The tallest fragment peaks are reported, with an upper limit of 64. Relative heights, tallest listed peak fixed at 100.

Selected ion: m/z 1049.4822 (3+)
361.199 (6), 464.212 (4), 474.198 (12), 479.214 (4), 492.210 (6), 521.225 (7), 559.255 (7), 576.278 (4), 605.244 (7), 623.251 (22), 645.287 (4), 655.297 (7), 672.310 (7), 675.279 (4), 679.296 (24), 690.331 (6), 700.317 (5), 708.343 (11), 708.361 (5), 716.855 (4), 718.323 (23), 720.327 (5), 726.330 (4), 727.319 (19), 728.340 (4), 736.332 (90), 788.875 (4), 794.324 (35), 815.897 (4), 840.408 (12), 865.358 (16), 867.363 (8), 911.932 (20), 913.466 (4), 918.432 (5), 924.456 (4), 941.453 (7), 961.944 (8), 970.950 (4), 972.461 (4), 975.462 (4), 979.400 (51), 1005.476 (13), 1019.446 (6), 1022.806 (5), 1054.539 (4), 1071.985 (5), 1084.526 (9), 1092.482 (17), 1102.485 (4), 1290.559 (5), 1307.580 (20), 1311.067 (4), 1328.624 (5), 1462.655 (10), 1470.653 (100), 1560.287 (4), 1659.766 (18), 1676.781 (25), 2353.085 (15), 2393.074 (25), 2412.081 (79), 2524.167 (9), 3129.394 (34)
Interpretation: M(+15.99)GTSVMLPTAGGDLDLTYTNLNADGTC(+57.02)WR, probability 99%
Molecular formula: C132H208N36O47S3 | Precursor mass error: +3.0 ppm | Intensity explained: 64% | Cleavages seen: 14 of 28 | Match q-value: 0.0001 | Observed mass: 3145.425 Da | Residues the ladder does not order: M1-V5, P8-A10, G11-D15, L16-T17, T19-N20, G25-T26, W28-R29
Peak labels:
361.199 6 y2
464.212 4 a5
474.198 12 b5-H2O
479.214 4 ?
492.210 6 b5
521.225 7 y3
559.255 7 b6-CH4SO
576.278 4 ?
605.244 7 b6-H2O
623.251 22 b6
645.287 4 y11-H2O(2+)
655.297 7 ?
672.310 7 ?
675.279 4 ?
679.296 24 y5
690.331 6 ?
700.317 5 ?
708.343 11 a7
708.361 5 ?
716.855 4 ?
718.323 23 b7-H2O
720.327 5 ?
726.330 4 ?
727.319 19 y12-NH3(2+)
728.340 4 ?
736.332 90 b7
788.875 4 ?
794.324 35 y6
815.897 4 ?
840.408 12 ?
865.358 16 y7
867.363 8 ?
911.932 20 ?
913.466 4 ?
918.432 5 ?
924.456 4 ?
941.453 7 ?
961.944 8 ?
970.950 4 ?
972.461 4 ?
975.462 4 ?
979.400 51 y8
1005.476 13 b10
1019.446 6 ?
1022.806 5 ?
1054.539 4 ?
1071.985 5 ?
1084.526 9 ?
1092.482 17 y9
1102.485 4 ?
1290.559 5 y11-NH3
1307.580 20 y11
1311.067 4 ?
1328.624 5 ?
1462.655 10 b15
1470.653 100 y12
1560.287 4 ?
1659.766 18 ?
1676.781 25 b17
2353.085 15 b23
2393.074 25 y22-H2O
2412.081 79 ?
2524.167 9 y23
3129.394 34 ?

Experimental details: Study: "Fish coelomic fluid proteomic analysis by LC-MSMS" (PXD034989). Protease: trypsin. Note that the instrument was timsTOF Pro.